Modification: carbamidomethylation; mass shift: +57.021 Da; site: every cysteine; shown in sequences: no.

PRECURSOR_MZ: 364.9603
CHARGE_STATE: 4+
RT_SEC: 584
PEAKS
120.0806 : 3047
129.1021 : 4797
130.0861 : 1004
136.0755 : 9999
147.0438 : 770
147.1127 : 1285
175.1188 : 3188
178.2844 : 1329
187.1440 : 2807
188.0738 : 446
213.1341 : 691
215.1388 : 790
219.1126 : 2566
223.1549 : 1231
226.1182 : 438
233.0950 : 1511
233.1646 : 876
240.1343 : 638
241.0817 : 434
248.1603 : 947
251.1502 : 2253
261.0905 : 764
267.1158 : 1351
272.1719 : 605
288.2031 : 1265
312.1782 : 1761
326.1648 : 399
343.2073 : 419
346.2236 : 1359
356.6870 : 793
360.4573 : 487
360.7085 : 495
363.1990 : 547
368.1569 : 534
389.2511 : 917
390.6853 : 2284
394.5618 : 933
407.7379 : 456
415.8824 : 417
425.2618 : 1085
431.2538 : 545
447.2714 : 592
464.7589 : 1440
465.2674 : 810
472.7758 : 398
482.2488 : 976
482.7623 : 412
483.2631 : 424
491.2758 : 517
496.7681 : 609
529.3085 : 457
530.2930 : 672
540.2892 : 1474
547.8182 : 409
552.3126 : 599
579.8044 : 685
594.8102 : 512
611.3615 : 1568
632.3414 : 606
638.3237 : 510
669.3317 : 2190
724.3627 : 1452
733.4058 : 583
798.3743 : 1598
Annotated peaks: 129.10 y1-H2O, 130.09 y1-NH3, 147.11 y1, 223.15 a2, 248.16 y2, 251.15 b2, 346.22 b3-H2O, 360.46 prec-H2O 4+, 360.71 prec-H2O 4+ isotope, 431.25 y7 2+, 447.27 b4-H2O, 496.77 y8 2+, 733.41 y6
Possible peptides:
1. HLLTMKKDELTK 99%
Modified residues: none | Calculated monoisotopic mass: 1455.8119 Da | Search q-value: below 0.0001 | Species: Mus musculus | Observed mass: 1455.812 Da

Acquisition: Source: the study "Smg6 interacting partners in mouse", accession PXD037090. The sample was taken from Mus musculus. Protein cleavage by trypsin. The instrument was LTQ Orbitrap Elite, and the fragmentation method was HCD.